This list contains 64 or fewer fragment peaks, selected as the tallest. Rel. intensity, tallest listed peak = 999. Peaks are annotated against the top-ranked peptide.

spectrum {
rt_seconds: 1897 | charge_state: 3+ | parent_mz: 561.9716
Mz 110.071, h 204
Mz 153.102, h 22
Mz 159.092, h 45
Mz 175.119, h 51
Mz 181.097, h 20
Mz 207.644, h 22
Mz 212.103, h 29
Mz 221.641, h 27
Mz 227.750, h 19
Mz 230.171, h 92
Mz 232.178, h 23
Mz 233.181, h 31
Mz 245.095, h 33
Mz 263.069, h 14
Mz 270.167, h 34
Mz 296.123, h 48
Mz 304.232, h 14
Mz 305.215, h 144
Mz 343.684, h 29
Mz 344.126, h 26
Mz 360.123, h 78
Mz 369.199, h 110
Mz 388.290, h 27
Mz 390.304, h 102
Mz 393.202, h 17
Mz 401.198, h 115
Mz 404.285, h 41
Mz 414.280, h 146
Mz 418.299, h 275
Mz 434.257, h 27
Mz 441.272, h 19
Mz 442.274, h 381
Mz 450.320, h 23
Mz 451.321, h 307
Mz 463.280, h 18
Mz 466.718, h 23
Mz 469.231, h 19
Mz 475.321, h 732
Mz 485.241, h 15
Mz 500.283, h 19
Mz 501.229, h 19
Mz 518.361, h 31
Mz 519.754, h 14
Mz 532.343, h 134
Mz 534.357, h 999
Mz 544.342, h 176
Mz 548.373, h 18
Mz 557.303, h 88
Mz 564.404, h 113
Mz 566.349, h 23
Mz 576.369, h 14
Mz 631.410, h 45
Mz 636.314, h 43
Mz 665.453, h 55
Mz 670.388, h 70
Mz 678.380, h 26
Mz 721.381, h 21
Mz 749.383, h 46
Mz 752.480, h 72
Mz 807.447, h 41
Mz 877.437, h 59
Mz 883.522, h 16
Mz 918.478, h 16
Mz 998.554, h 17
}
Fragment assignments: 451.321 [y1], 564.404 [y2], 665.453 [y3], 752.480 [y4], 883.522 [y5], 998.554 [y6], 442.274 [b1], 221.641 [b1^2+], 270.167 [b2^2+], 343.684 [b3^2+], 401.198 [b4^2+], 466.718 [b5^2+], 501.229 [b6-18^2+], 414.280 [a1], 360.123 [internal-PM[Oxidation]D], 110.071 [imm H], 305.215 [whole tag]
Plausible peptides:
1. [TMTpro]-HPM[Oxidation]DMSTIK[TMTpro] - confident, 99%
Theoretical neutral mass: 1682.8981 Da
Precursor error: -3.0 ppm
Intensity explained: 32%
Backbone bonds with an ion: 8 of 8
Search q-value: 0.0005
Species: Homo sapiens
Observed mass: 1682.893 Da

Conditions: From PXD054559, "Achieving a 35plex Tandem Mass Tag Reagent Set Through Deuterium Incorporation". Sample source (organism): Homo sapiens. The sample: material: cells. The digest was prepared with trypsin. Precursor fragmentation: HCD.